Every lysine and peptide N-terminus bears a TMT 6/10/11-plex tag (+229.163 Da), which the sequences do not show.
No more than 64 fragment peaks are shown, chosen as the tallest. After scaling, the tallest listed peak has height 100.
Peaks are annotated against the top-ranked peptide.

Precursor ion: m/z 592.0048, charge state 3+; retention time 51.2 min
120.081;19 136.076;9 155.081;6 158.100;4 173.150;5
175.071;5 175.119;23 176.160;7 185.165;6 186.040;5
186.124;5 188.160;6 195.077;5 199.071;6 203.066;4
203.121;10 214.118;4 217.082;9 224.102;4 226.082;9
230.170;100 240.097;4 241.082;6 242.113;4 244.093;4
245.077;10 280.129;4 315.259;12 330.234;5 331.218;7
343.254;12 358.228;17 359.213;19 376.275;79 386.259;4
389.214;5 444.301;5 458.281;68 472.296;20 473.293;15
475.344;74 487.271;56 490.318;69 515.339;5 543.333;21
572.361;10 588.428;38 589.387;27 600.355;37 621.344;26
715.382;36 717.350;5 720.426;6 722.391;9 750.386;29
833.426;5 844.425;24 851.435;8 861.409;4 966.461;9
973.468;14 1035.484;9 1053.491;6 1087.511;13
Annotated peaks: y1 +K = 376.28, y2 +V = 475.34, y3 +I = 588.43, b1 +Q = 358.23, b2 +E = 487.27, b3 +I = 600.36, b4 +N(deam) = 715.38, b5 +E = 844.43, b6 +E = 973.47, b7 +N = 1087.51, a1 = 330.23, a3 = 572.36, tag ion = 230.17
Matches:
- QEIN(deam)EENVIVK, probability 99%
PTMs: deamidation on N4
Formula: C72[13C]8H134N16[15N]2O26
Calculated mass: 1772.9926 Da
Precursor error: -0.0 ppm
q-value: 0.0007
Order not fixed by the main ion series: none

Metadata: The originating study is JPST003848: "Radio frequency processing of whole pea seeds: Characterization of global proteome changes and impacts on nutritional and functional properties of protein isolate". The sample comes from Lathyrus oleraceus subsp. oleraceus. The sample: material: seed protein isolate. The enzyme used for digestion was trypsin. These are HCD spectra acquired on Q Exactive.